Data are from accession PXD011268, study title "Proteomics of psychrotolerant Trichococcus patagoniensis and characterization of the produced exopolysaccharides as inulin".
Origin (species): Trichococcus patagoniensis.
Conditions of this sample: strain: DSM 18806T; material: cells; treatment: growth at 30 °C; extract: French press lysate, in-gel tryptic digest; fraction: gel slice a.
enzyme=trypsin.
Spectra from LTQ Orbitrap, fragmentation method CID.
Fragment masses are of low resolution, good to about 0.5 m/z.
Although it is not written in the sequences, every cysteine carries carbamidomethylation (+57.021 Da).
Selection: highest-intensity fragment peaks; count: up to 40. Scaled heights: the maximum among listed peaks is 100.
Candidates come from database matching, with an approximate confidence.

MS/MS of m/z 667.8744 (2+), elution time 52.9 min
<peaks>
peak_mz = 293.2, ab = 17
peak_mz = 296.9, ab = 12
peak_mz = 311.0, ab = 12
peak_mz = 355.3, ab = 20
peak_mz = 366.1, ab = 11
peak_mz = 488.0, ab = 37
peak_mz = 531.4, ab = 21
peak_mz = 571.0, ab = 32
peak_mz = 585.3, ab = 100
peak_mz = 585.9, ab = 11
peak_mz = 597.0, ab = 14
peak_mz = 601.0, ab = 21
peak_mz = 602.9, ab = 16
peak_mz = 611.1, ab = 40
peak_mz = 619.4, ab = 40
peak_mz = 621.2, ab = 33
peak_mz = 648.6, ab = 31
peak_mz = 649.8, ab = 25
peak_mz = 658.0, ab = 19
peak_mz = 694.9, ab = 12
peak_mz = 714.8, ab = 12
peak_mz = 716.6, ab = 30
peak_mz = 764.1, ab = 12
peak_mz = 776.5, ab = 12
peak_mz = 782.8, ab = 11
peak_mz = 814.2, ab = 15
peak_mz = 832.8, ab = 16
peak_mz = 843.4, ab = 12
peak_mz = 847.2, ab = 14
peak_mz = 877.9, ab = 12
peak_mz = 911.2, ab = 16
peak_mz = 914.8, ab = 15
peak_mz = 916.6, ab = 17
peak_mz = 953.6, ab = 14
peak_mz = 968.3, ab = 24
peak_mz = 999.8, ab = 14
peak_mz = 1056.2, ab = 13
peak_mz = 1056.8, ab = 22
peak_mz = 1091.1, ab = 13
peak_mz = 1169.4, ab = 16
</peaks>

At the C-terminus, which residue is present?
Phenylalanine (F).

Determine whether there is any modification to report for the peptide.
None to report.

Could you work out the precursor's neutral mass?
Multiplying (m/z − 1.00728) by 2 gives a neutral mass of 1333.734 Da.

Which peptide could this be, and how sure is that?
KFVIDLPDAGLF
Reliability: confident

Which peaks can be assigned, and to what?
585.3 (b5-H2O or b11++), 619.4 (y6), 488.0 (b4), 716.6 (b6), 1169.4 (b11), 847.2 (y8)

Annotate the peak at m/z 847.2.
m/z 847.2: y8, the last 8 residues (DLPDAGLF), charge 1+.